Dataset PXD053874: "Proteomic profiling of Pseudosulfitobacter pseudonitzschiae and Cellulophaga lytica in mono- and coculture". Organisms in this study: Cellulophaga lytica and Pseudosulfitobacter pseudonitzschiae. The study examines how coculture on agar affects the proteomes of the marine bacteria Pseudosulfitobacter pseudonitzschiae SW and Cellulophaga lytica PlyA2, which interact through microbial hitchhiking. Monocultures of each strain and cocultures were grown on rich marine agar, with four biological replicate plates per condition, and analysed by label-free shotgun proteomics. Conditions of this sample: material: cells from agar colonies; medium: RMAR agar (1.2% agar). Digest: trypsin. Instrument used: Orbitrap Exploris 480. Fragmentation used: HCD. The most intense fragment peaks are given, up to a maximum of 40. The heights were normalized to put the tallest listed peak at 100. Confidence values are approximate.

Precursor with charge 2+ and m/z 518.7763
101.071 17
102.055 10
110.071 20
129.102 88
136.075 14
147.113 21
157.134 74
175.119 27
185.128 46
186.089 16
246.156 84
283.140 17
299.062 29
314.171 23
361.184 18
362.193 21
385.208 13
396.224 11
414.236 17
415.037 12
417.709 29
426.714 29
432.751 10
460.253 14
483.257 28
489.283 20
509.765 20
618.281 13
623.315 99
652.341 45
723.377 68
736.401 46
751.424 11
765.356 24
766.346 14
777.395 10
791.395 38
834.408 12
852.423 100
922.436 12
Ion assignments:
imm E: 102.055
imm Y: 136.075
a2: 157.134
y1: 175.119
b2: 185.128
y2: 246.156
b3: 314.171
y3: 361.184
y6^2: 362.193
b4: 385.208
y7-18^2: 417.709
y7^2: 426.714
y8^2: 483.257
y4: 489.283
precursor-18^2: 509.765
y5: 652.341
y6: 723.377
b7: 791.395
y7-18: 834.408
y7: 852.423
Ranking:
1. ALEAYKDAR | 0.99
Mods: none; Calculated mass: 1035.5349 Da; Intensity explained: 59%; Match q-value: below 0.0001; Source protein: Tetratricopeptide TPR_1 repeat-containing protein (Celly_2415, F0RHG6)